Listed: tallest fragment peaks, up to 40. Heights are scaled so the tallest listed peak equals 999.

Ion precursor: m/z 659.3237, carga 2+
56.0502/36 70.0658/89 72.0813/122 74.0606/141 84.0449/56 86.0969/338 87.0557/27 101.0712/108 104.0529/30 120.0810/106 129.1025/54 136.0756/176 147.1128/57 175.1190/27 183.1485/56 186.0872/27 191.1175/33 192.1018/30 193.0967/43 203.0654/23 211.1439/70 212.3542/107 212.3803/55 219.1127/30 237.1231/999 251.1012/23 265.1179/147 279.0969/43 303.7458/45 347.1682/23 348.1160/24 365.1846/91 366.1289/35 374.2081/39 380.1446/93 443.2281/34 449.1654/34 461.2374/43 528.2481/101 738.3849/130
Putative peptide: TYDSLPIYSMK
Estimated probability: 99%
Modifications: none
Matched intensity: 76%
Cleavages seen: 6 of 10
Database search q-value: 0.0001
Measured neutral mass: 1316.633 Da
Peaks accounted for:
56.0502/36(n/a) 70.0658/89(imm(P)) 72.0813/122(n/a) 74.0606/141(a1) 84.0449/56(n/a) 86.0969/338(imm(L/I)) 87.0557/27(n/a) 101.0712/108(n/a) 104.0529/30(imm(M)) 120.0810/106(n/a) 129.1025/54(y1-H2O) 136.0756/176(imm(Y)) 147.1128/57(y1) 175.1190/27(n/a) 183.1485/56(internal LP-CO) 186.0872/27(n/a) 191.1175/33(n/a) 192.1018/30(n/a) 193.0967/43(n/a) 203.0654/23(internal DS) 211.1439/70(internal LP) 212.3542/107(n/a) 212.3803/55(n/a) 219.1127/30(n/a) 237.1231/999(a2) 251.1012/23(internal YS) 265.1179/147(b2) 279.0969/43(internal YD) 303.7458/45(n/a) 347.1682/23(n/a) 348.1160/24(internal YDS-H2O) 365.1846/91(y3) 366.1289/35(internal YDS) 374.2081/39(internal PIY) 380.1446/93(b3) 443.2281/34(n/a) 449.1654/34(b4-H2O) 461.2374/43(y8-NH3^2) 528.2481/101(y4) 738.3849/130(y6)

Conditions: Species of origin: Fructobacillus tropaeoli. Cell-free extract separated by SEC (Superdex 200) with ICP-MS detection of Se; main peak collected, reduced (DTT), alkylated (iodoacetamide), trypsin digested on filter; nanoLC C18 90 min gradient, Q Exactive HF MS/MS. Recorded for this sample: strain: CRL 2034; material: cell-free extract; medium: MRSf; time: 24 h growth; extract: size-exclusion chromatography selenium peak fraction, trypsin digest. Digested with trypsin. Instrument and fragmentation method: Q Exactive HF, HCD.